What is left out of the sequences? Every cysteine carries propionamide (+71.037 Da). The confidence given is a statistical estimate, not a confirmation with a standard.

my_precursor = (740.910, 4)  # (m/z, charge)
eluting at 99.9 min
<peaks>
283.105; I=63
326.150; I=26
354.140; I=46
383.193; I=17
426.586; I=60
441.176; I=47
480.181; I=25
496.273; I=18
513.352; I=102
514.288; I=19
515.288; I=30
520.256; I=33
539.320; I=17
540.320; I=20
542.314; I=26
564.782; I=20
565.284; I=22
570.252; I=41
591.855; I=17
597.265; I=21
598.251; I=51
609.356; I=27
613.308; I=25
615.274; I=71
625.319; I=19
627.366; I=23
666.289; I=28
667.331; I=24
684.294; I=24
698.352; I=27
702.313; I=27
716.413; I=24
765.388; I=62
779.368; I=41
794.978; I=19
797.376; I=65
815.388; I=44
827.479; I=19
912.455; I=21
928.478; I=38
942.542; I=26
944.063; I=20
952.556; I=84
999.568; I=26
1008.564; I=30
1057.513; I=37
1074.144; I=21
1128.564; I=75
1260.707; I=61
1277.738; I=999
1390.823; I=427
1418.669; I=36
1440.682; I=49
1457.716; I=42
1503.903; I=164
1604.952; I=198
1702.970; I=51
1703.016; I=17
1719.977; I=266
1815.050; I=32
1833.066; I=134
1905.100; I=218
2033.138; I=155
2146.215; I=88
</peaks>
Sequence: EGNASGVSLLEALDTILPPTRPTDKPLR 90%
Mods: none | Formula: C129H218N36O43 | Bond coverage: 13 of 27 | Protein: Elongation factor 1-alpha 2 (EEF1A2, Q05639) | Precursor neutral mass: 2959.611 Da | Residues whose order the peaks leave open: E1-V7, T20-D24, K25-R28
Peak assignments:
283.105	b3-18
354.140	b4-18
426.586	y11^3+
441.176	b5-18
513.352	y4
542.314	y9^2+
597.265	b7-18
598.251	b7-17
615.274	b7
684.294	b8-18
702.313	b8
797.376	b9-18
815.388	b9
928.478	b10
952.556	y17^2+
1008.564	y18-17^2+
1057.513	b11
1128.564	b12
1260.707	y11-17
1277.738	y11
1390.823	y12
1440.682	b15-17
1457.716	b15
1503.903	y13
1604.952	y14
1702.970	y15-17
1719.977	y15
1815.050	y16-18
1833.066	y16
2033.138	y18
2146.215	y19

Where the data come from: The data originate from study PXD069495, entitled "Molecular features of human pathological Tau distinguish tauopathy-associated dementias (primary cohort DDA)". Organism of origin: Homo sapiens. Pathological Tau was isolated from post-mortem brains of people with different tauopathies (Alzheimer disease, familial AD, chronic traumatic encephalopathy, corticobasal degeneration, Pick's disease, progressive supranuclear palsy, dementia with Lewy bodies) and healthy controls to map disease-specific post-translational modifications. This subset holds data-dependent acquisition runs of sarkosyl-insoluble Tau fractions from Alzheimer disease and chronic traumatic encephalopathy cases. Sample details: material: cerebral cortex; clinical group: Alzheimer disease; extract: sarkosyl-insoluble fraction. The enzyme used for digestion was trypsin. MS instrument: timsTOF Pro.